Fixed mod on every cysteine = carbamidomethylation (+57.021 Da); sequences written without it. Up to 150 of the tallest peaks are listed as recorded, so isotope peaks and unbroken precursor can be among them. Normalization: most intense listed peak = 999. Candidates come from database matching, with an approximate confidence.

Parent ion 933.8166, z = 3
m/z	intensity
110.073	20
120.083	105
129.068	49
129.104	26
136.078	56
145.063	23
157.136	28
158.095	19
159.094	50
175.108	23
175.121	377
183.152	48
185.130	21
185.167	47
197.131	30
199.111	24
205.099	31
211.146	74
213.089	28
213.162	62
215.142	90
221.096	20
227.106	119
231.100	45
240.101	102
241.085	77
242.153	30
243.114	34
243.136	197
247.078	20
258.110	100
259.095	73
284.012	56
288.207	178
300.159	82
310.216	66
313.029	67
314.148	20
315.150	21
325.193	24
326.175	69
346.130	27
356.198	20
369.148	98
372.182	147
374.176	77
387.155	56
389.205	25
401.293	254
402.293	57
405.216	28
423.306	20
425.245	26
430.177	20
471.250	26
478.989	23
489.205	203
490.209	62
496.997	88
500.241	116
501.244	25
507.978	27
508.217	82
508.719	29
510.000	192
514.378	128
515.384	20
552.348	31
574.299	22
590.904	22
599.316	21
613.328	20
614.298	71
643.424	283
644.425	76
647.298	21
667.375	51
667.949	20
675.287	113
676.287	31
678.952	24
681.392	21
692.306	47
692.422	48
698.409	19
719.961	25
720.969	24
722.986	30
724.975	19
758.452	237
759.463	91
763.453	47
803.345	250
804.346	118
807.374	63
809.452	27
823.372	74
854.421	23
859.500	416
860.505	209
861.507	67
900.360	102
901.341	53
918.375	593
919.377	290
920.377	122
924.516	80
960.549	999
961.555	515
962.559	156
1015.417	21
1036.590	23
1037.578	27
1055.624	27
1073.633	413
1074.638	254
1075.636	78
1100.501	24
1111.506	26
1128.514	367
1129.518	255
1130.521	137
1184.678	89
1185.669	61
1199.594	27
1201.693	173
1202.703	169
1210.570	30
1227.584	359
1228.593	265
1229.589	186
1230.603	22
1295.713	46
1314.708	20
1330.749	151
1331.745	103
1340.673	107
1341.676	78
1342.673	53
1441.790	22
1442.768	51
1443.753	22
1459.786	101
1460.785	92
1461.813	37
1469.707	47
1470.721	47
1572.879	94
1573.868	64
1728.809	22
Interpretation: PEFDWQDPLVLEEQLTTDEILIR
Chance of being right: 99%
Modifications: none
Molecular formula: C127H195N29O42
Monoisotopic mass: 2798.4014 Da
Matched intensity: 83%
Backbone bonds with an ion: 20 of 22
Protein match: Glutaryl-CoA dehydrogenase, mitochondrial (GCDH, Q92947)
Residues: 46-68
Residues whose order the peaks leave open: P1-E2, P8-L9
Peak identities: 175.12 [y1]; 288.21 [y2]; 401.29 [y3]; 514.38 [y4]; 643.42 [y5]; 758.45 [y6]; 859.50 [y7]; 960.55 [y8]; 1073.63 [y9]; 1201.69 [y10]; 1330.75 [y11]; 1459.79 [y12]; 1572.88 [y13]; 227.11 [b2]; 374.18 [b3]; 489.21 [b4]; 675.29 [b5]; 803.35 [b6]; 918.38 [b7]; 1128.51 [b9]; 1227.58 [b10]; 1340.67 [b11]; 1469.71 [b12]; 158.10 [y1-NH3]; 1055.62 [y9-H2O]; 1184.68 [y10-NH3]; 1442.77 [y12-NH3]; 900.36 [b7-H2O]; 901.34 [b7-NH3]; 199.11 [a2]; 1199.59 [a10]; 183.15 [internal-PL-CO]; 185.17 [internal-LV-CO]; 197.13 [internal-LT-H2O]; 211.15 [internal-PL]; 213.09 [internal-DP]; 213.16 [internal-LV]; 215.14 [internal-LT]; 231.10 [internal-EE-CO]; 240.10 [internal-EQ-H2O]; 241.09 [internal-EE-H2O]; 242.15 [internal-QL]; 243.14 [internal-LE]; 258.11 [internal-EQ]; 259.10 [internal-EE]; 310.22 [internal-PLV]; 315.15 [internal-WQ]; 326.18 [internal-DPL]; 346.13 [internal-TDE]; 369.15 [internal-EEQ-H2O]; 372.18 [internal-LEE]; 387.16 [internal-EEQ]; 423.31 [internal-PLVL]; 425.25 [internal-DPLV]; 430.18 [internal-DWQ]; 471.25 [internal-VLEE]; 500.24 [internal-LEEQ]; 552.35 [internal-PLVLE]; 681.39 [internal-PLVLEE]; 120.08 [imm(F)]; 159.09 [imm(W)]; 402.29 [y3 M+1]; 490.21 [b4 M+1]; 501.24 [internal-LEEQ M+1]; 515.38 [y4 M+1]; 644.43 [y5 M+1]; 676.29 [b5 M+1]; 804.35 [b6 M+1]; 860.51 [y7 M+1]; 861.51 [y7 M+2]; 919.38 [b7 M+1]; 920.38 [b7 M+2]; 961.56 [y8 M+1]; 962.56 [y8 M+2]; 1074.64 [y9 M+1]; 1075.64 [y9 M+2]; 1129.52 [b9 M+1]; 1130.52 [b9 M+2]; 1202.70 [y10 M+1]; 1228.59 [b10 M+1]; 1229.59 [b10 M+2]; 1331.75 [y11 M+1]; 1341.68 [b11 M+1]; 1342.67 [b11 M+2]; 1460.79 [y12 M+1]; 1470.72 [b12 M+1]

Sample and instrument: The sample was sourced from Homo sapiens. Cleavage enzyme: trypsin. Fragmentation by HCD.